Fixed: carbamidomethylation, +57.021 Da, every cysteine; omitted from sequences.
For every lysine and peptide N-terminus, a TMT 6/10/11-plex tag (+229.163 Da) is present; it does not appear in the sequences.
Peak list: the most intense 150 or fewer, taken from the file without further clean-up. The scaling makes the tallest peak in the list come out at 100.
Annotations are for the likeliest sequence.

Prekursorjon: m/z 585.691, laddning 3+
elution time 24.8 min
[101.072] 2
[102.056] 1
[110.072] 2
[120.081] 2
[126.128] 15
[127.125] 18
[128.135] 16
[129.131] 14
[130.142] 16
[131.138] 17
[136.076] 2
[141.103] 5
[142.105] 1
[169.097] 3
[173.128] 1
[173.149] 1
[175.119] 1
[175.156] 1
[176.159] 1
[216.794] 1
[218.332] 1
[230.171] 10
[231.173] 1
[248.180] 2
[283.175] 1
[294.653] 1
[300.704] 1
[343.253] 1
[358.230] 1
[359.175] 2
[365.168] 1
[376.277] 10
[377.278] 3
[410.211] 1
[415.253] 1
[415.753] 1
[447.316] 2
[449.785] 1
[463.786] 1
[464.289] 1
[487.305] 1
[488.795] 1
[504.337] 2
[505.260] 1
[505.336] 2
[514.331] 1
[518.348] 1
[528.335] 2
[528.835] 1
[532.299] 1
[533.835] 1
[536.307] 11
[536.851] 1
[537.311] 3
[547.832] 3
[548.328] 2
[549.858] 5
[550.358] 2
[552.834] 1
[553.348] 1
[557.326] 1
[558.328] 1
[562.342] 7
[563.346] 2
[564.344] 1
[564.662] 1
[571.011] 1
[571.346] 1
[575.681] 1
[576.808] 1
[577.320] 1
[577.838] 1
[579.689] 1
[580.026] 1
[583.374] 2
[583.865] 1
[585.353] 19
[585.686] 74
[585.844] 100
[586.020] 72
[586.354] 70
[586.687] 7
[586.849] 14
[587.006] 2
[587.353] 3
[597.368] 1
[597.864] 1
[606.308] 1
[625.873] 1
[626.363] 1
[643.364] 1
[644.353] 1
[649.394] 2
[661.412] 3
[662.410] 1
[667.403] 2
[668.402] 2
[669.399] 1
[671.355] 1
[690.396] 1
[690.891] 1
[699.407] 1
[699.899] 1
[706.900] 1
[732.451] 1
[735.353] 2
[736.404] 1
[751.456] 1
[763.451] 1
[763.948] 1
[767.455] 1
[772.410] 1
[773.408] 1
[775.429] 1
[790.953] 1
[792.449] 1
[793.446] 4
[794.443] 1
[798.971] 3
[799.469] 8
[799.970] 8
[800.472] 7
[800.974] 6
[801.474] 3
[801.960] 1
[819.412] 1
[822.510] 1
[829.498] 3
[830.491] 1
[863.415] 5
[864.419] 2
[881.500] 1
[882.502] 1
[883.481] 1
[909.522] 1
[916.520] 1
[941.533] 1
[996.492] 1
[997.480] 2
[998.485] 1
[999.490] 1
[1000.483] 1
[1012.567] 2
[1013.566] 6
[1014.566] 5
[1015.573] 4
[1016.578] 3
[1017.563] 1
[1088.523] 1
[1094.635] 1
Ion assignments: 585.686 -> precursor^3, 586.020 -> precursor^3 13C, 586.354 -> precursor^3 13C2, 127.125 -> tag reporter, 131.138 -> tag reporter, 130.142 -> tag reporter, 128.135 -> tag reporter, 126.128 -> tag reporter, 129.131 -> tag reporter, 230.171 -> whole tag, 376.277 -> y1, 562.342 -> y3, 586.687 -> precursor^3 13C3, 547.832 -> b9^2, 829.498 -> y6, 661.412 -> y4, 377.278 -> y1 13C, 583.374 -> b3-NH3, 563.346 -> y3 13C, 548.328 -> b9^2 13C, 597.368 -> b10^2, 463.786 -> b7^2, 597.864 -> b10^2 13C, 732.451 -> y5, 415.253 -> y6^2, 580.026 -> precursor-H2O^3 13C, 690.396 -> b12^2, 564.344 -> y3 13C2, 822.510 -> b6-NH3, 579.689 -> precursor-H2O^3, 102.056 -> immonium E, 909.522 -> b7-NH3, 916.520 -> y7, 343.253 -> b1, 625.873 -> b11^2, 300.704 -> b3^2, 751.456 -> b5-NH3, 231.173 -> whole tag 13C, 487.305 -> y2-H2O, 415.753 -> y6^2 13C, 706.900 -> y12^2, 662.410 -> y4 13C, 1094.635 -> b9, 464.289 -> b7^2 13C
Sequence: LTRPAASPAVGEK
Probability: 99%
Intensity explained: 54% | Backbone bonds with an ion: 9 of 12 | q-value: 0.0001 | Observed mass: 1754.051 Da | Residues the ladder does not order: T2-R3, P4-A6

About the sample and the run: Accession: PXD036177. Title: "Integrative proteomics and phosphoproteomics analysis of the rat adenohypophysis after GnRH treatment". This one is from Rattus norvegicus. Recorded for this sample: material: adenohypophysis; multiplexed conditions: negative control and GnRH (gonadorelin) treated. Proteins were proteolysed with trypsin. Precursors were fragmented using HCD; instrument: Q Exactive HF.